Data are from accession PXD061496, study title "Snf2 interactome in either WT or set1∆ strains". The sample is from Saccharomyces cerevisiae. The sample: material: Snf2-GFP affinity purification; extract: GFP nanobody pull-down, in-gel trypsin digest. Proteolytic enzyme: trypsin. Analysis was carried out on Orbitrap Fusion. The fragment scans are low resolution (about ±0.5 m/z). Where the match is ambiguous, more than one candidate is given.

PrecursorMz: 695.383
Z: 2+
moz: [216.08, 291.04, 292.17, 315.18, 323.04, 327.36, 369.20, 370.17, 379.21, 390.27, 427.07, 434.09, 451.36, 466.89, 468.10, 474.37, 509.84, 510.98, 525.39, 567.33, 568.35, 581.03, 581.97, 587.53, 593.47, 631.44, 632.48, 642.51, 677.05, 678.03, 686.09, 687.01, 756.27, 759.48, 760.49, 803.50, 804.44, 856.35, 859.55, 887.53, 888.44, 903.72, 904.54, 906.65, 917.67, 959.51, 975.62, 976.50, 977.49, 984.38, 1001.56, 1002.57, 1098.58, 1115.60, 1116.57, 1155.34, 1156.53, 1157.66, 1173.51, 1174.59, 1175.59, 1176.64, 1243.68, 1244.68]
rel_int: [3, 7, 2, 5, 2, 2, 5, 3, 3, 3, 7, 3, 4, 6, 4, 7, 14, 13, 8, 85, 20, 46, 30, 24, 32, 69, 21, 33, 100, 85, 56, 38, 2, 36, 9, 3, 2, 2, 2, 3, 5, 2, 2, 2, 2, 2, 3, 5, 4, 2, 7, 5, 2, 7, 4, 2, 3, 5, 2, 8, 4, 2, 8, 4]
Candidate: [Carbamidomethyl]-RLFIGDQNNKK [60%]
Neutral mass: 1388.751 Da
Ion assignments:
- b2, 327.36
- b3, 474.37
- b4, 587.53
- y5, 631.44
- y5 isotope, 632.48
- parent-H2O++, 686.09
- b6, 759.48
- b6 isotope, 760.49
- y7, 803.50
- a7, 859.55
- b7, 887.53
- b8, 1001.56
- b8 isotope, 1002.57
- b9-NH3, 1098.58
- b9, 1115.60
- b9 isotope, 1116.57
- b10, 1243.68
- b10 isotope, 1244.68